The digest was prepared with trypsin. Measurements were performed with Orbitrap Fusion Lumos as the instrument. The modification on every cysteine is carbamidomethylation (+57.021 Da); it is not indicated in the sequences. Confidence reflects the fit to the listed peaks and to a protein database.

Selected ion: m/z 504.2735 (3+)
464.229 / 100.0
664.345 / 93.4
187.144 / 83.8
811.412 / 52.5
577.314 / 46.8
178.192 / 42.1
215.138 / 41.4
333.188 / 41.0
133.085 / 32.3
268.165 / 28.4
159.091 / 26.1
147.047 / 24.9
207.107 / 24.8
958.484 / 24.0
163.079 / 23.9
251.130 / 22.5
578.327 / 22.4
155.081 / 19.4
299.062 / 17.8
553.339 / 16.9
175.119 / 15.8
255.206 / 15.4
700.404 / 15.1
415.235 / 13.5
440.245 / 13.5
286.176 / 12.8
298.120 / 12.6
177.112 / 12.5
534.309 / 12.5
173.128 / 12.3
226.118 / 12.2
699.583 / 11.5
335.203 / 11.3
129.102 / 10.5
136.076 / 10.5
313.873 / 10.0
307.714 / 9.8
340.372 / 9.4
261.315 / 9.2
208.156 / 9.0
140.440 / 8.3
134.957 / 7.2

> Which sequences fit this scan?
TLAPGLFFSLMASR - very high, 99%

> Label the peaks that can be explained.
155.08: int PG; 175.12: y1; 187.14: a2; 215.14: b2; 226.12: int APG; 268.17: b3-H2O; 286.18: b3; 333.19: y3; 415.24: int PGLF; 464.23: y4; 553.34: b6; 577.31: y5; 664.35: y6; 700.40: b7; 811.41: y7; 958.48: y8

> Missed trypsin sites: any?
No, none.

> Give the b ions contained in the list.
b2, b3, b6 and b7.

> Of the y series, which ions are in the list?
y1, y3, y4, y5, y6, y7 and y8.